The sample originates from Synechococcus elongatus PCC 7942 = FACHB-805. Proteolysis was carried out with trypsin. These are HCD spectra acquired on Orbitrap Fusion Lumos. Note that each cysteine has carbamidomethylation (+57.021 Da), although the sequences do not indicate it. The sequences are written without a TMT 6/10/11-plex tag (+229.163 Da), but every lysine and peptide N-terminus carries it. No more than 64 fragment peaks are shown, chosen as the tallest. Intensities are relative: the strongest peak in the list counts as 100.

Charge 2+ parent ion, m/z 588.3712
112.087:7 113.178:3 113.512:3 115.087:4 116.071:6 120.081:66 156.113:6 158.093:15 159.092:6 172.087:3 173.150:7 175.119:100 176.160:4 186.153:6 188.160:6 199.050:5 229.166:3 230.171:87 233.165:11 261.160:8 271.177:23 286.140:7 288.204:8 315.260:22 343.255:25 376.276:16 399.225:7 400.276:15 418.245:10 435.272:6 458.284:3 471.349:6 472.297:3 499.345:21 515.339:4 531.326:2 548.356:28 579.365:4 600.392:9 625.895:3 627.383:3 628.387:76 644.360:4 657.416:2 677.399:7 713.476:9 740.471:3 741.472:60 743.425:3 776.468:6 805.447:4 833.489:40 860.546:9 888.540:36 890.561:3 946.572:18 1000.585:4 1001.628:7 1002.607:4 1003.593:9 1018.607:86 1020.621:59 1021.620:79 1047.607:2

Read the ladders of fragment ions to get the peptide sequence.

For precursor m/z 588.3712 and charge 2+: neutral mass 1174.728 Da.

y fragments, read from the C-terminus, starting with one water and one proton (19.018):
y1 175.119: +156.101 = R
y2 288.204: +113.085 = L/I
y3 435.272: +147.068 = F
y4 548.356: +113.084 = L/I
y5 677.399: +129.043 = E
y6 776.468: +99.069 = V
y7 833.489: +57.021 = G
Difference between MH+ and the last y ion: 342.25 = L/I with the terminal +229.16

b series, read from the N-terminus, beginning at a proton (1.007):
b1 343.255: +342.248 = L/I with the terminal +229.16
b2 400.276: +57.021 = G
b3 499.345: +99.069 = V
b4 628.387: +129.042 = E
b5 741.472: +113.085 = L/I
b6 888.540: +147.068 = F
b7 1001.628: +113.088 = L/I
Last b ion to MH+ minus water: 156.10 = R

Matched peptide: LGVELFLR. Calculated mass: 1174.728 Da. Telling L from I takes more than these masses.

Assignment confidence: high
What each peak is: imm(R-NH3) (112.09); imm(F) (120.08); y1-NH3 (158.09); y1 (175.12); tag ion (230.17); internal-LF-CO (233.17); internal-LF (261.16); y2-NH3 (271.18); internal-GVE (286.14); y2 (288.20); a1 (315.26); b1 (343.26); internal-GVEL (399.23); b2 (400.28); y3-NH3 (418.25); y3 (435.27); a3 (471.35); b3 (499.35); y4-NH3 (531.33); y4 (548.36); precursor-H2O²⁺ (579.37); a4 (600.39); b4 (628.39); y5 (677.40); a5 (713.48); b5 (741.47); y6 (776.47); y7 (833.49); a6 (860.55); b6 (888.54); b7 (1001.63)